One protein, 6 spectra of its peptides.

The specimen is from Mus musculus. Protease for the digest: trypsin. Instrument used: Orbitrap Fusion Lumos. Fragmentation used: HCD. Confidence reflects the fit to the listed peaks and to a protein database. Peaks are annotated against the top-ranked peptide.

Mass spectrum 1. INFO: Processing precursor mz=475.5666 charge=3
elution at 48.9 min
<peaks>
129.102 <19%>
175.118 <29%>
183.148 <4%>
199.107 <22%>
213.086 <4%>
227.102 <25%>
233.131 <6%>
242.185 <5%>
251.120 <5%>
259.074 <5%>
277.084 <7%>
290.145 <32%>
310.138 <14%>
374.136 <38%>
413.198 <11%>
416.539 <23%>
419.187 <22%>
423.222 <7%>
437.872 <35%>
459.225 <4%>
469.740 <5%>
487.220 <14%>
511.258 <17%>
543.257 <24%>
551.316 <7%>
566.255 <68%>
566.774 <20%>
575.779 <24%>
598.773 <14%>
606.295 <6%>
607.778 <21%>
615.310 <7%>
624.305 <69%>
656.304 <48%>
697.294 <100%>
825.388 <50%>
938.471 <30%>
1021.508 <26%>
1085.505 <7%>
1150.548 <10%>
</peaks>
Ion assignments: 175.118 y1+, 290.145 y2+, 419.187 y3+, 566.255 y4+, 697.294 y5+, 825.388 y6+, 413.198 y6++, 938.471 y7+, 469.740 y7++, 1085.505 y8+, 543.257 y8++, 607.778 y9++, 656.304 y10++, 437.872 y10+++, 487.220 b4+, 1021.508 y8-CH4SO+, 511.258 y8-CH4SO++, 1150.548 y9-CH4SO+, 575.779 y9-CH4SO++, 598.773 y9-H2O++, 624.305 y10-CH4SO++, 423.222 b4-CH4SO+, 183.148 a2+, 459.225 a4+, 199.107 int. PE-CO, 227.102 int. PE, 242.185 int. LK, 259.074 int. EM(ox)-H2O, 277.084 int. EM(ox), 374.136 int. PEM(ox), 615.310 int. PEM(ox)LK
Best candidate: LPEM(ox)LKMFEDR 0.99

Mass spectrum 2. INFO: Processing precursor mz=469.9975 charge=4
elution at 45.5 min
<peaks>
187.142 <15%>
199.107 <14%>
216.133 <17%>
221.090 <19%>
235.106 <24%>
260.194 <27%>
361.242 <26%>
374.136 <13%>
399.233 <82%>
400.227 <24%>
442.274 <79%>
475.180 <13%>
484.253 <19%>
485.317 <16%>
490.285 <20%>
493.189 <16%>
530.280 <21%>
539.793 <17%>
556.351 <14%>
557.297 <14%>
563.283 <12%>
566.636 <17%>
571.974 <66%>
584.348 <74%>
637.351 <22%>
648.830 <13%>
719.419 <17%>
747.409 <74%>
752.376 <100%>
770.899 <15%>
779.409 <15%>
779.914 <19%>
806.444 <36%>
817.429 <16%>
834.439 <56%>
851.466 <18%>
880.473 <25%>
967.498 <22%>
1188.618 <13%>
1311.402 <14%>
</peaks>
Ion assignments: 260.194 y2+, 361.242 y3+, 490.285 y4+, 637.351 y5+, 752.376 y6+, 880.473 y7+, 967.498 y8+, 484.253 y8++, 779.409 y13++, 571.974 y15+++, 221.090 b2+, 563.283 b5+, 747.409 b7+, 770.899 y13-NH3++, 719.419 a7+, 216.133 int. SK, 235.106 int. AY, 400.227 int. GVSR, 493.189 int. DFET, 779.914 y13++ 13C
Best candidate: YGVSRIAYSKDFETLK 0.99

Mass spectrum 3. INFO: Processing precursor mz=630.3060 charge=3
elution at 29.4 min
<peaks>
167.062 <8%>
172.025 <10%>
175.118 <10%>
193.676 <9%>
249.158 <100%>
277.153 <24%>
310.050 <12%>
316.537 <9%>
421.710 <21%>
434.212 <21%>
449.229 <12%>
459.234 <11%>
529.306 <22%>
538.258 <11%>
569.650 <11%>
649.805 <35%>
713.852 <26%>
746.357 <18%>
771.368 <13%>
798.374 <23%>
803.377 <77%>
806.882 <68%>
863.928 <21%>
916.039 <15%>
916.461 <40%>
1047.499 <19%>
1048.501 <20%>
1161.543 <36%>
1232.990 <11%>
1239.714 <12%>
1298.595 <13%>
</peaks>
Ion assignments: 175.118 y1+, 529.306 y4+, 746.357 y6+, 803.377 y7+, 916.461 y8+, 1047.499 y9+, 1161.543 y10+, 1298.595 y11+, 649.805 y11++, 713.852 y12++, 771.368 y13++, 806.882 y14++, 538.258 y14+++, 277.153 b2+, 421.710 b7++, 798.374 y14-NH3++, 249.158 a2+, 1048.501 y9+ 13C
Best candidate: YIADKHNMLGGC(cam)PKER 0.99

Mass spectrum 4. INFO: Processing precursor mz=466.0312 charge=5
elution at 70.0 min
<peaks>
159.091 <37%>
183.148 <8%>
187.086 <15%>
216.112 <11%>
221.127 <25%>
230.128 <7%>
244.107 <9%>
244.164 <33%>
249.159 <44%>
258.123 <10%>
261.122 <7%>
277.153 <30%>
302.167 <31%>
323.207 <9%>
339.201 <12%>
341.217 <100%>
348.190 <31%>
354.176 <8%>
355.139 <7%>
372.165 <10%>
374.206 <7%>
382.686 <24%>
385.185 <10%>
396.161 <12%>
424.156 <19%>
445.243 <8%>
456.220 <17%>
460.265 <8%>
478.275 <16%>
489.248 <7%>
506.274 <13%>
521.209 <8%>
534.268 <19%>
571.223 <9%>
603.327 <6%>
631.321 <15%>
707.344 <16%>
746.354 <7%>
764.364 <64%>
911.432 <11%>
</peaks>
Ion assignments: 244.164 y2+, 341.217 y3+, 478.275 y4+, 707.344 y7+, 354.176 y7++, 764.364 y8+, 382.686 y8++, 911.432 y9+, 456.220 y9++, 277.153 b2+, 348.190 b3+, 534.268 b4+, 631.321 b5+, 323.207 y3-H2O+, 460.265 y4-H2O+, 746.354 y8-H2O+, 249.159 a2+, 506.274 a4+, 603.327 a5+, 216.112 int. GW-CO, 230.128 int. AW-CO, 244.107 int. GW, 258.123 int. AW, 339.201 int. PLQ, 372.165 int. QGW, 159.091 immonium W
Best candidate: YIAWPLQGWQATFGGGDHPPK 0.99

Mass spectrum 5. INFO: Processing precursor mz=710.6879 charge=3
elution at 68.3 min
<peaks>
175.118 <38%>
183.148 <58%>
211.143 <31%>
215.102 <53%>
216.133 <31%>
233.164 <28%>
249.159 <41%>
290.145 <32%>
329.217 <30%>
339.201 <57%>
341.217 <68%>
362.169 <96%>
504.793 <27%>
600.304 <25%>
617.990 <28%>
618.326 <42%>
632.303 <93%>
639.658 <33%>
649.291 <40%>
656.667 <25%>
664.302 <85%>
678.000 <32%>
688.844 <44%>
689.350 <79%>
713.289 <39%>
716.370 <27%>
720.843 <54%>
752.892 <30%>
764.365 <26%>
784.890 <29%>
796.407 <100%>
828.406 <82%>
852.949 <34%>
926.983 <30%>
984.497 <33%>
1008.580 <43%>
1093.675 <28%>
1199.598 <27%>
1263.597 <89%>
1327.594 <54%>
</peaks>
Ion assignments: 175.118 y1+, 290.145 y2+, 713.289 y5+, 1327.594 y10+, 664.302 y10++, 720.843 y11++, 784.890 y12++, 828.406 y13++, 215.102 b2+, 362.169 b3+, 649.291 y5-CH4SO+, 1263.597 y10-CH4SO+, 632.303 y10-CH4SO++, 688.844 y11-CH4SO++, 752.892 y12-CH4SO++, 796.407 y13-CH4SO++, 329.217 int. LSK
Best candidate: VDFLSKLPEM(ox)LKM(ox)FEDR 0.99

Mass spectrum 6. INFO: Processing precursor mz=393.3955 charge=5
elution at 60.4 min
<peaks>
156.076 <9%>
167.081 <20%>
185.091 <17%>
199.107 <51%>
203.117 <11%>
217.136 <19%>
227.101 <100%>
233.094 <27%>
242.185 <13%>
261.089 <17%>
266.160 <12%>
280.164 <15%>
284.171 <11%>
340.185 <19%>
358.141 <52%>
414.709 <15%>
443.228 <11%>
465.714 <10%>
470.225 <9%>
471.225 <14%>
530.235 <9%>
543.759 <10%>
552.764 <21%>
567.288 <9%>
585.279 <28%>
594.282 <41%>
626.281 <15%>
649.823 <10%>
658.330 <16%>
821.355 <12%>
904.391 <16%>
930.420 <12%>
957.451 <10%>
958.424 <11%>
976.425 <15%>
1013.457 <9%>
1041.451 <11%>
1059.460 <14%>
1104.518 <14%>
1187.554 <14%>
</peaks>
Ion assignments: 284.171 y2+, 414.709 y6++, 957.451 y7+, 1104.518 y8+, 552.764 y8++, 626.281 y9++, 340.185 b3+, 471.225 b4+, 266.160 y2-H2O+, 470.225 y7-H2O++, 543.759 y8-H2O++, 1187.554 y9-CH4SO+, 594.282 y9-CH4SO++, 443.228 a4+
Best candidate: LPEMLKM(ox)FEDRLC(cam)HK 0.98

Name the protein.
Glutathione S-transferase class-mu 26 kDa isozyme (P08515, Schistosoma japonicum).

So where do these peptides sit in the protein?
YIADKHNMLGGCPKER (74-89), YGVSRIAYSKDFETLK (104-119), VDFLSKLPEMLKMFEDR (120-136), LPEMLKMFEDR (126-136), LPEMLKMFEDRLCHK (126-140), YIAWPLQGWQATFGGGDHPPK (198-218).

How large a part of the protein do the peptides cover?
74 of 218 amino acid residues (34%).